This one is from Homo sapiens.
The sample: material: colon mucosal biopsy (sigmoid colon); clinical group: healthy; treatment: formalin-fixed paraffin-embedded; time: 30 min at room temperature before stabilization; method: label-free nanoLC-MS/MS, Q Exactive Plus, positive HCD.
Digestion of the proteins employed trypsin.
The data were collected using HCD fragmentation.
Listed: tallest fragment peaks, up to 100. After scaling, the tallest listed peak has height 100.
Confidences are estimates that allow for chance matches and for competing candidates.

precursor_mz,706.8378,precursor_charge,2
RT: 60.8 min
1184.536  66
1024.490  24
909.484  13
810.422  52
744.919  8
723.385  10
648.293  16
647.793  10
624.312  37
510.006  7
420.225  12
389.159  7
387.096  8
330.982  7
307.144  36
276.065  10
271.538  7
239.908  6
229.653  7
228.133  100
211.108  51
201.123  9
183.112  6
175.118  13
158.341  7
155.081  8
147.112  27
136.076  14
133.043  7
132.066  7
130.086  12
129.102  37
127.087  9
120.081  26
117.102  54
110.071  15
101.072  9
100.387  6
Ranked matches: {"VQC[+57.0215]DVSVGFIC[+57.0215]K picked at isotope +1": "90%"}
Modified residues: carbamidomethylation on C3 and carbamidomethylation on C11
Formula: C60H98N16O19S2
Bond coverage: 8 of 11
Protein match: Mucin-2 (MUC2, Q02817)
Neutral mass: 1411.661 Da (M+1 peak)
Order not shown by the fragments: V1-Q2, C3-D4, G8-F9
Fragment matches: 101.072 (imm(Q)), 120.081 (imm(F)), 129.102 (y1-H2O), 130.086 (y1-NH3), 133.043 (imm(C(cam))), 147.112 (y1), 211.108 (b2-NH3), 228.133 (b2), 276.065 (internal C[+57.0215]D), 307.144 (y2), 420.225 (y3), 624.312 (y5), 647.793 (y11-H2O 2+), 648.293 (y11-NH3 2+), 723.385 (y6), 810.422 (y7), 909.484 (y8), 1184.536 (y10)